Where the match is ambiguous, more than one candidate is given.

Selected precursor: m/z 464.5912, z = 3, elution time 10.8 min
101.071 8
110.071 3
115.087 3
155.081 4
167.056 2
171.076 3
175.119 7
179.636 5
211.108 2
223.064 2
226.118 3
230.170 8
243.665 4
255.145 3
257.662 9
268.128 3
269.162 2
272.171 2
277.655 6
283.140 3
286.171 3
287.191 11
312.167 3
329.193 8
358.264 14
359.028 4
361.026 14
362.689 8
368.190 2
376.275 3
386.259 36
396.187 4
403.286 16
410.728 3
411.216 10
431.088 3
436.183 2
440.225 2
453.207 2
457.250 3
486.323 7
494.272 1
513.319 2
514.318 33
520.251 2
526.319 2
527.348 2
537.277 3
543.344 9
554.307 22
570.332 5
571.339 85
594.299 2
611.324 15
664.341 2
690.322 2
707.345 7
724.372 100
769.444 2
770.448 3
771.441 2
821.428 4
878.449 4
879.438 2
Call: [TMT6plex]-GVQGPP[Oxidation]GPQGPR
Estimated confidence: 90%
Mods: a TMT 6/10/11-plex tag on the N-terminus and oxidation on P6; Chemical formula: C57[13C]4H99N18[15N]O18; Calculated mass: 1390.7520 Da; Precursor mass error: -0.2 ppm; Matched intensity: 81%; Cleavages seen: 11 of 11; Species: Gallus gallus
Peak labels: 175.12 y1+; 272.17 y2+; 329.19 y3+; 457.25 y4+; 554.31 y5+; 277.66 y5++; 611.32 y6+; 724.37 y7+; 362.69 y7++; 821.43 y8+; 411.22 y8++; 878.45 y9+; 287.19 b1+; 386.26 b2+; 514.32 b3+; 571.34 b4+; 255.15 y2-NH3+; 312.17 y3-NH3+; 440.23 y4-NH3+; 537.28 y5-NH3+; 594.30 y6-NH3+; 707.35 y7-NH3+; 358.26 a2+; 486.32 a3+; 543.34 a4+; 155.08 int GP; 171.08 int P[Oxidation]G; 211.11 int PP[Oxidation]; 226.12 int PQ; 268.13 int GPP[Oxidation]; 283.14 int QGP; 396.19 int QGPP[Oxidation]; 453.21 int P[Oxidation]GPQG; 101.07 imm. Q; 230.17 tag ion

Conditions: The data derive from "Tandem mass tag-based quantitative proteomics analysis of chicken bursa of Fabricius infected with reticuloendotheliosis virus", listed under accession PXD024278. Species: Gallus gallus. The sample: strain: specific-pathogen-free chicken; material: bursa of Fabricius; fraction: 8. The peptides result from digestion with trypsin. Instrument: Q Exactive Plus; fragmentation: HCD.